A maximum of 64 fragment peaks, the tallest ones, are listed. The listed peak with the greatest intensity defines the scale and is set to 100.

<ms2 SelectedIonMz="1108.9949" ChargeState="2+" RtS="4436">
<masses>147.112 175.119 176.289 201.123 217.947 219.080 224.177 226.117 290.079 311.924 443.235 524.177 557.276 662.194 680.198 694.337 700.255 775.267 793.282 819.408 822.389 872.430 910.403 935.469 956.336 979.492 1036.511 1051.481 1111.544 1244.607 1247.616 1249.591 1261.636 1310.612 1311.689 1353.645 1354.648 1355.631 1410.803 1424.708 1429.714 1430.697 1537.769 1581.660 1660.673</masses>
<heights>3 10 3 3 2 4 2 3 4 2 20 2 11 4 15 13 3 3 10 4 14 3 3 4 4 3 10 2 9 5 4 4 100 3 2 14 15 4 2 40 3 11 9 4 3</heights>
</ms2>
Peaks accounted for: 175.119: y1 | 443.235: y4 | 557.276: y5 | 694.337: y6 | 822.389: y7 | 935.469: y8 | 1036.511: y9 | 1261.636: y11 | 1424.708: y12 | 1537.769: y13 | 1051.481: y18++ | 680.198: b6 | 793.282: b7 | 956.336: b8 | 1244.607: y11-NH3 | 662.194: b6-H2O | 775.267: b7-H2O | 219.080: a2 | 226.117: int PQ | 290.079: int C(+57.02)E
Match: DMGSC(+57.02)EIYPQTIQHNPNGR 0.99
Mods: carbamidomethylation on C5
Matched intensity: 72%
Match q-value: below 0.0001
From protein: Coatomer subunit beta' (COPB2, P35606)
Position in protein: 347-365
Order not fixed by the main ion series: M2-E6, P9-Q10, P16-G18

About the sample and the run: Organism: Homo sapiens. The sample: material: primary meningeal cells; extract: tryptic digest, total proteome. The digesting enzyme was trypsin. Instrument = Q Exactive HF.